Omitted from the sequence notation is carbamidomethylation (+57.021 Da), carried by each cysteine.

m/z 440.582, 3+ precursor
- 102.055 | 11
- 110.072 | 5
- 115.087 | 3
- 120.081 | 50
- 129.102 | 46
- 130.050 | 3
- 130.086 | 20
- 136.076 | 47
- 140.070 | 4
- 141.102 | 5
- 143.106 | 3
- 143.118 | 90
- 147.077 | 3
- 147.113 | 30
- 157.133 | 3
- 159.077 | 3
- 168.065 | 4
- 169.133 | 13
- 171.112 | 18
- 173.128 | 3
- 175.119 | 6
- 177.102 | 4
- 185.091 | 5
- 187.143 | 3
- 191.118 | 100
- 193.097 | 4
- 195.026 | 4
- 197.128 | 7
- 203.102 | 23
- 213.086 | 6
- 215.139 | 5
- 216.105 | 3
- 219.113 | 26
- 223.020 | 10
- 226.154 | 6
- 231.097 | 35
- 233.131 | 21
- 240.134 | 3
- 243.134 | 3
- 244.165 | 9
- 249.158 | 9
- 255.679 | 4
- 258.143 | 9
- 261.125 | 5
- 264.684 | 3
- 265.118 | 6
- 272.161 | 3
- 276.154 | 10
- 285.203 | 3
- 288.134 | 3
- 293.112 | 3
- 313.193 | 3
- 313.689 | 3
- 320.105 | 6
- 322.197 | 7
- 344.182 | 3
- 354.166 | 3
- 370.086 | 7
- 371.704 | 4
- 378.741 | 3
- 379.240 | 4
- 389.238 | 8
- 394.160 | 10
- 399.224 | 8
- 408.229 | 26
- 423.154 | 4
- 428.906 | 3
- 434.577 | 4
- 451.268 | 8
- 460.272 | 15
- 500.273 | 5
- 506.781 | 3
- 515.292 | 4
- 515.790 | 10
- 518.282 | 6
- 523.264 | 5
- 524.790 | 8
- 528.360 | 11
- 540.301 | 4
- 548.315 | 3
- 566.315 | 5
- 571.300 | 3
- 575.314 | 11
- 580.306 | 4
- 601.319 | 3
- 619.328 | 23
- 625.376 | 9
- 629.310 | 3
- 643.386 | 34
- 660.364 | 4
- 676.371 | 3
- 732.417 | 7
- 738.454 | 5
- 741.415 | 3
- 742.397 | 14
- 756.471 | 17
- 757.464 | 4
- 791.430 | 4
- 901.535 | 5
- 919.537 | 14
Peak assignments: 102.055 (imm. E); 129.102 (y(1)-H2O); 130.086 (y(1)-NH3); 136.076 (imm. Y); 143.118 (a(2)); 147.113 (y(1)); 171.112 (b(2)); 226.154 (y(2)-H2O); 244.165 (y(2)); 264.684 (y(4)(2+)); 272.161 (b(3)); 313.193 (y(5)-H2O(2+)); 322.197 (y(5)(2+)); 344.182 (int LTE); 378.741 (y(6)(2+)); 394.160 (int TEY); 434.577 (prec-H2O(3+)); 451.268 (y(7)-H2O(2+)); 460.272 (y(7)(2+)); 515.790 (y(8)-H2O(2+)); 524.790 (y(8)(2+)); 528.360 (y(4)); 566.315 (y(9)-H2O(2+)); 575.314 (y(9)(2+)); 625.376 (y(5)-H2O); 643.386 (y(5)); 660.364 (prec(2+)); 738.454 (y(6)-H2O); 756.471 (y(6)); 919.537 (y(7))
Interpretation: GLTEYLDRKPK - very high
Mods: none
Formula: C59H98N16O18
Share of listed intensity explained: 43%
Bond coverage: 8 of 10
Peptide ends: one end was not made by the enzyme

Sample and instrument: Conditions of this sample: organism: Homo sapiens; material: dental calculus (archaeological). For digestion, trypsin was used. The peptide ions were fragmented by HCD; the mass spectrometer was Q Exactive Plus.